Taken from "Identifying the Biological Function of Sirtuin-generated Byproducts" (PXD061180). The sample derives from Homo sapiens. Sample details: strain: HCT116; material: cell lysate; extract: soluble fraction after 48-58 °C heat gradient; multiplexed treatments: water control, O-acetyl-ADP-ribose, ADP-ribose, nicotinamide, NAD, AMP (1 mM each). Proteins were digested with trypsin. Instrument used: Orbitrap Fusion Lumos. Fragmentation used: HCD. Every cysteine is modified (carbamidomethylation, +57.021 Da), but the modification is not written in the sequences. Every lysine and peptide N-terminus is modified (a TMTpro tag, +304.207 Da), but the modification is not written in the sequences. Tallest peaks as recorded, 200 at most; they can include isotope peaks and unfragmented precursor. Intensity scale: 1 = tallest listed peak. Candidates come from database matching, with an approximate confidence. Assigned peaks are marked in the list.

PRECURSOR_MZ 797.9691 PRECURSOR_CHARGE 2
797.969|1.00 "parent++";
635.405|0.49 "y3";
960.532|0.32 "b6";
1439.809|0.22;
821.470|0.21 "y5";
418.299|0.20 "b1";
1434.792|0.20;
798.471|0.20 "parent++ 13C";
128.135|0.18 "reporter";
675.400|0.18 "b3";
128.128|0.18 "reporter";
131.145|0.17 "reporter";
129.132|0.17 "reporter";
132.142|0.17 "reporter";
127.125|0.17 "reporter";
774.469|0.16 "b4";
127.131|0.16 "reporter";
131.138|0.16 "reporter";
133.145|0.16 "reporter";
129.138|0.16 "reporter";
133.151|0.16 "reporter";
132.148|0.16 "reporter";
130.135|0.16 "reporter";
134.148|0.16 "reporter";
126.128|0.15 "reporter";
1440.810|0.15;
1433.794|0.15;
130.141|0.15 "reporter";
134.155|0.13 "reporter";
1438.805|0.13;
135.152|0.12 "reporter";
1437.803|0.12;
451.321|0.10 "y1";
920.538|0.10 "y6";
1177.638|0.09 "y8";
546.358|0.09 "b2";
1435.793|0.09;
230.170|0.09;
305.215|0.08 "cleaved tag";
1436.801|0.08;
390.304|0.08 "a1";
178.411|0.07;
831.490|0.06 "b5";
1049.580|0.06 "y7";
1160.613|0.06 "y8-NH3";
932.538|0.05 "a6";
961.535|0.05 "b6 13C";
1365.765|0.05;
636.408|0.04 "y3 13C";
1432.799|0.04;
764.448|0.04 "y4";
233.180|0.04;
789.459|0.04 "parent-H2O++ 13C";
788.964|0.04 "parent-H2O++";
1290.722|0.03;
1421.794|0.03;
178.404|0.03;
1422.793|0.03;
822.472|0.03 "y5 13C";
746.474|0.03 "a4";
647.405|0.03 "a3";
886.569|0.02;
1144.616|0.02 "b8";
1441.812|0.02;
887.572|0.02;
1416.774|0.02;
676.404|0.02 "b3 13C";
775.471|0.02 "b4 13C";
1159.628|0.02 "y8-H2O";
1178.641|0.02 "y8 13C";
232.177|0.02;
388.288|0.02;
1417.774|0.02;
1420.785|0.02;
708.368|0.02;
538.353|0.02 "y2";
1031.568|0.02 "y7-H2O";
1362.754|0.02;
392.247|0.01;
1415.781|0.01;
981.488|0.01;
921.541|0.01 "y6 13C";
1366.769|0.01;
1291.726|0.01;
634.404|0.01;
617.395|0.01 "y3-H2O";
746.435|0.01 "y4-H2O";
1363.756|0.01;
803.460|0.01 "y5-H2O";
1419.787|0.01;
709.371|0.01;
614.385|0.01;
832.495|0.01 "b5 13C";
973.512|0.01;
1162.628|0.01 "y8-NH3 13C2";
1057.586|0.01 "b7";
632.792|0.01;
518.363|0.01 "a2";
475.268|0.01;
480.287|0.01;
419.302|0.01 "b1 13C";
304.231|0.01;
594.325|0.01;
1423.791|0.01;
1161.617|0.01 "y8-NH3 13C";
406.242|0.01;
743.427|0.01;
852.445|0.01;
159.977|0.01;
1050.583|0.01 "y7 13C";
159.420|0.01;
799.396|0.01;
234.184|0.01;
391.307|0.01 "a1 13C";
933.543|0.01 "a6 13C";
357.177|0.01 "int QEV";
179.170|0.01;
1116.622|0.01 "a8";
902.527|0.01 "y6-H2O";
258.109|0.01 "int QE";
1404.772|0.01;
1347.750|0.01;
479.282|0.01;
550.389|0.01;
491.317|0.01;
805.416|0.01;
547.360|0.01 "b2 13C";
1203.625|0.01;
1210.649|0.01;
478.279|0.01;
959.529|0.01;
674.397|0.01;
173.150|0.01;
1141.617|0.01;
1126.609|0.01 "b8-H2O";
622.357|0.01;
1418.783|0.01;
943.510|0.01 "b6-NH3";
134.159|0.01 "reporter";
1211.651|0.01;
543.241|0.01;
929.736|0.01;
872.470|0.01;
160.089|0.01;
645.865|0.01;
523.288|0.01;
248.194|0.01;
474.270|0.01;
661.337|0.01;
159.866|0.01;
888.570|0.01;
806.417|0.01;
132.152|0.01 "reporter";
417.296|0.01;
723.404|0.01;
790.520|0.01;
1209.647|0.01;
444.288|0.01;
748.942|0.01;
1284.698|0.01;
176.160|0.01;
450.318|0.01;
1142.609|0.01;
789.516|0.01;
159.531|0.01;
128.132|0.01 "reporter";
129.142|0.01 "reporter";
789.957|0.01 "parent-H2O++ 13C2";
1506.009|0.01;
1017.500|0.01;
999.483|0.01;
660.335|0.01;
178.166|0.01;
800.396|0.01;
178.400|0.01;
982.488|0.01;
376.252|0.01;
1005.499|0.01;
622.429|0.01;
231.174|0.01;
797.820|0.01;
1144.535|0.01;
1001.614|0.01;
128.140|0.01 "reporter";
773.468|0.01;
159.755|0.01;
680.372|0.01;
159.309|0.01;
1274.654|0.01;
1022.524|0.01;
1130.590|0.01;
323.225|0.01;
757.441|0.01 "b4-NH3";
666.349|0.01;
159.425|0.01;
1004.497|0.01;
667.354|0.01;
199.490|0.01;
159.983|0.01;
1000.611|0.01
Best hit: IQEVGEPSK
Reliability: 99%
Mods: only the fixed ones
Calculated monoisotopic mass: 1593.9223 Da
Intensity explained: 76%
Cleavages seen: 8 of 8
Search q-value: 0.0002
Neutral mass: 1593.924 Da
Residues the ladder does not order: none
Looks chimeric with: SVMTEEYK, 2+, precursor 797.94. Ions: b2 491.317, y2 614.385, b3 622.357, b4 723.404, y3 743.427, b5 852.445, y4 872.470, y5 973.512, b6 981.488, y7 1203.625